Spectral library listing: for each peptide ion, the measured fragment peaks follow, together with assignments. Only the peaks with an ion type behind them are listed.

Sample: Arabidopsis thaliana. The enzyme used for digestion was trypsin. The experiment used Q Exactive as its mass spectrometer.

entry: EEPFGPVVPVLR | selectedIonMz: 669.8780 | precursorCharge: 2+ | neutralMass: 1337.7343
    120.0820 / 14 <Imm-F>
    127.0870 / 1 <int(GP-28)>
    155.0820 / 4 <int(GP)>
    169.1350 / 8 <int(PV-28)>
    175.1200 / 9 <y1>
    197.1290 / 6 <int(PV)>
    217.1350 / 60 <int(PF-28)>
    231.0990 / 10 <a2>
    241.0850 / 5 <b2-18>
    245.1300 / 23 <int(PF)>
    254.1500 / 5 <int(GPV)>
    259.0940 / 13 <b2>
    271.1770 / 1 <y2-17>
    288.2040 / 1 <y2>
    296.1970 / 3 <int(PVV)>
    302.1510 / 21 <int(PFG)>
    310.2140 / 1 <int(PVL)>
    338.1360 / 6 <b3-18>
    353.2180 / 1 <int(GPVV)>
    356.1470 / 1 <b3>
    390.2620 / 9 <y7^2>
    467.3000 / 6 <y4-17>
    484.3260 / 46 <y4>
    485.2060 / 2 <b4-18>
    498.2720 / 4 <int(PFGPV)>
    540.8350 / 19 <y10^2>
    542.2280 / 1 <b5-18>
    560.2390 / 3 <b5>
    583.3950 / 17 <y5>
    597.3420 / 4 <int(PFGPVV)>
    682.4660 / 7 <y6>
    779.5180 / 56 <y7>
    819.5120 / 1 <y8-17>
    836.5400 / 100 <y8>
    983.6070 / 31 <y9>
    1080.6620 / 19 <y10>
Probability: 99%

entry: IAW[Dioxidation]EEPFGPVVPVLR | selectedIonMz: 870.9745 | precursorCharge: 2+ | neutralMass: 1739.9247
    120.0820 / 39 <Imm-F>
    157.1340 / 6 <a2>
    175.1200 / 16 <y1>
    185.1300 / 10 <b2>
    403.2010 / 17 <b3>
    419.1590 / 6 <int(AW[Dioxidation]E)>
    477.1640 / 10 <int(W[Dioxidation]EE)>
    484.3270 / 40 <y4>
    532.2380 / 7 <b4>
    548.1990 / 9 <int(AW[Dioxidation]EE)>
    583.3950 / 8 <y5>
    597.3470 / 7 <int(PFGPVV)>
    779.5180 / 22 <y7>
    836.5410 / 26 <y8>
    1080.6630 / 100 <y10>
    1209.7100 / 13 <y11>
    1338.7419 / 6 <y12>
Probability: 90%

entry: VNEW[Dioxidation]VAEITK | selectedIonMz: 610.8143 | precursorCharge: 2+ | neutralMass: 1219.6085
    129.1030 / 54 <y1-18>
    130.0870 / 24 <y1-17>
    147.1140 / 36 <y1>
    186.1240 / 9 <a2>
    197.0930 / 29 <b2-17>
    214.1190 / 63 <b2>
    248.1620 / 37 <y2>
    300.1570 / 23 <int(VAE)>
    326.1350 / 18 <b3-17>
    343.1640 / 20 <b3>
    361.2470 / 31 <y3>
    490.2900 / 23 <y4>
    561.2350 / 7 <b4>
    561.3260 / 60 <y5>
    660.3960 / 100 <y6>
    860.4570 / 8 <y7-18>
    861.4470 / 10 <y7-17>
    878.4610 / 21 <y7>
    989.4940 / 9 <y8-18>
    1007.5050 / 20 <y8>
Probability: 90%